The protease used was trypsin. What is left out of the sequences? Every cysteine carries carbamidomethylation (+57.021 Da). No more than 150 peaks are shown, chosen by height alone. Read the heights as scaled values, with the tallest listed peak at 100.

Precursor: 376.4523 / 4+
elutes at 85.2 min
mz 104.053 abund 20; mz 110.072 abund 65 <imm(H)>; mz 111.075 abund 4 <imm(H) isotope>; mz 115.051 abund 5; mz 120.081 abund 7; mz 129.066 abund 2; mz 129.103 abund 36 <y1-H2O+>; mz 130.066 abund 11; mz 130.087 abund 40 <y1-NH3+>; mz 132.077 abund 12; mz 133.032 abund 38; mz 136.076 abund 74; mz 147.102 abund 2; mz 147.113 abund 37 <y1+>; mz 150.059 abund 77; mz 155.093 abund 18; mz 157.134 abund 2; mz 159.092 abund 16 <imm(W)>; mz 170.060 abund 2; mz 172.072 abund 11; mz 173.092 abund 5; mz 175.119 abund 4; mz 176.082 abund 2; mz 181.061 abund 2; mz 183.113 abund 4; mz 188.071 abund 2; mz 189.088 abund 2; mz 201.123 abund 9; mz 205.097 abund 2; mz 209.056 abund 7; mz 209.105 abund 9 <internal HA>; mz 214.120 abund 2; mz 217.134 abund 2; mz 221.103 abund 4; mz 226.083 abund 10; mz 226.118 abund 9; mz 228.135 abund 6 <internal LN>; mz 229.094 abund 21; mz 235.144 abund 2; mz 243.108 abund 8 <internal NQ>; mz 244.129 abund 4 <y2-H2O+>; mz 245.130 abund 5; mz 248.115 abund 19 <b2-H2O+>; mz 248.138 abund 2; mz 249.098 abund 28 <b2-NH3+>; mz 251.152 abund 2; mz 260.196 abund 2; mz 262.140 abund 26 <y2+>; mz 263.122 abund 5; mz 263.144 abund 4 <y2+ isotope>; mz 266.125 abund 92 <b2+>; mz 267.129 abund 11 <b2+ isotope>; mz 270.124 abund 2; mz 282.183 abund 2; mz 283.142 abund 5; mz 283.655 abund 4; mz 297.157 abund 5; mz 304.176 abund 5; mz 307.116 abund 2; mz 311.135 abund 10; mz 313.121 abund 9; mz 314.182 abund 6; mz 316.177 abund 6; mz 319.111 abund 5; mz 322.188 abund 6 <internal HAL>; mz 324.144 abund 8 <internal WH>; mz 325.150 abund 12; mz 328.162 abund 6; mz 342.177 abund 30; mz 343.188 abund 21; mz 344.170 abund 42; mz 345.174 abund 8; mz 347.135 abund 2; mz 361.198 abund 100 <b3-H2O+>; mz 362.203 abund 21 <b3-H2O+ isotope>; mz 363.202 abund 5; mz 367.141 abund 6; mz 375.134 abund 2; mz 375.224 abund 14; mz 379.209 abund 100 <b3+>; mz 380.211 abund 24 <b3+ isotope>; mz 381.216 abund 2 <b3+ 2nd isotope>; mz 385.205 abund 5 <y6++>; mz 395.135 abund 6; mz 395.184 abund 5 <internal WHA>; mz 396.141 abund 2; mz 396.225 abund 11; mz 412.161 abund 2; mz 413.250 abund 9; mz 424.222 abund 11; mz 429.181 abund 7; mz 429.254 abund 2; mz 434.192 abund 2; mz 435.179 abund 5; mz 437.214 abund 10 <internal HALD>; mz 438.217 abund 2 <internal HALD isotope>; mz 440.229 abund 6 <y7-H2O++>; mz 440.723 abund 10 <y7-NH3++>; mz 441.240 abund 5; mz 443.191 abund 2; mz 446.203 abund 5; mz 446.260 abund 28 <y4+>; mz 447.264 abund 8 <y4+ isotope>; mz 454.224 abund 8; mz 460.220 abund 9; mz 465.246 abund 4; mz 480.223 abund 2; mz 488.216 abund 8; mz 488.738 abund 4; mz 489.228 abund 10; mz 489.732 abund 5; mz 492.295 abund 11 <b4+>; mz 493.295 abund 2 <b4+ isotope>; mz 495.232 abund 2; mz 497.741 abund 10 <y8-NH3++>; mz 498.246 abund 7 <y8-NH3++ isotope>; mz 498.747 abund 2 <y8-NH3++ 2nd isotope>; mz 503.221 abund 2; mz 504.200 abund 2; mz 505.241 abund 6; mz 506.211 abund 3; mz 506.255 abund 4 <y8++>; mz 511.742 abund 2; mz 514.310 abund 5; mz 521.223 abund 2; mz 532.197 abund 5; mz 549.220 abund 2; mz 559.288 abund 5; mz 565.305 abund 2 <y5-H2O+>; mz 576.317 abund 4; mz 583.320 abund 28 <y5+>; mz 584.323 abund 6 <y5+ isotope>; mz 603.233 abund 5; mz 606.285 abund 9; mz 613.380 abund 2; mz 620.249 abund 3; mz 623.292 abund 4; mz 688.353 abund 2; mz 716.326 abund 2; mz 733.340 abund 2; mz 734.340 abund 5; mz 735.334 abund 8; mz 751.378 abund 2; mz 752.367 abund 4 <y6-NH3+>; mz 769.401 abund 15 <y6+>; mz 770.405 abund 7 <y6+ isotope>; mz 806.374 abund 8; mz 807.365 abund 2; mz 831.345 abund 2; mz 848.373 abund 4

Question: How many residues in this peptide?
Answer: It has 12 residues.

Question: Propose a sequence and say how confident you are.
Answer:
- HQLLNQWHALDK (99%)

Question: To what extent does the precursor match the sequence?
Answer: Error +0.7 ppm vs. calculated m/z 376.4520.